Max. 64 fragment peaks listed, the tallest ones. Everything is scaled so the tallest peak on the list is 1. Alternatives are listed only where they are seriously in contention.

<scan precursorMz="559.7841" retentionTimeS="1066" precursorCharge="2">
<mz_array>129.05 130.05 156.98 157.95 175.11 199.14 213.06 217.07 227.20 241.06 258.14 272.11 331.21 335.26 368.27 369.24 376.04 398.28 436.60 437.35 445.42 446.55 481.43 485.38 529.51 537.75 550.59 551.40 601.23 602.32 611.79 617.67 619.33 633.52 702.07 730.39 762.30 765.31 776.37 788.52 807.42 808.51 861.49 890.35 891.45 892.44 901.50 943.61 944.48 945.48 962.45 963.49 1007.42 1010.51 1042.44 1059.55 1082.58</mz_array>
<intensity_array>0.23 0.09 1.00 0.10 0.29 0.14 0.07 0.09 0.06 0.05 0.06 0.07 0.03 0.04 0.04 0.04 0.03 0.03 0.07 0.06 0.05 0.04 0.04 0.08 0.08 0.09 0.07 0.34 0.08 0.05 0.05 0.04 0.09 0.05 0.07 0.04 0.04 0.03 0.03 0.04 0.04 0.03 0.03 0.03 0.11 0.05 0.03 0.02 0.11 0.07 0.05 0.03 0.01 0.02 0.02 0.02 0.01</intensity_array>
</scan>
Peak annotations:
a1	129.05
y1-H2O	156.98
y1	175.11
b2-NH3	241.06
b2	258.14
y2-H2O	272.11
y5 or b5-H2O	601.23
b5	619.33
y6	730.39
y7	861.49
b8	944.48
y8	962.45
y8 13C	963.49
Candidates, best first: {"RTMETPLDR": "confident, 99%"}
Precursor error: -1.2 ppm
Intensity explained: 45%
Bonds covered: 5 of 8
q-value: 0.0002
Species: Mus musculus

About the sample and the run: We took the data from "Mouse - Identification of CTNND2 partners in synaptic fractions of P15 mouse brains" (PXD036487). Taxonomy: Mus musculus. Protease for the digest: trypsin. Instrument: Orbitrap Fusion; fragmentation: HCD. Fragment tolerance: 0.5 m/z.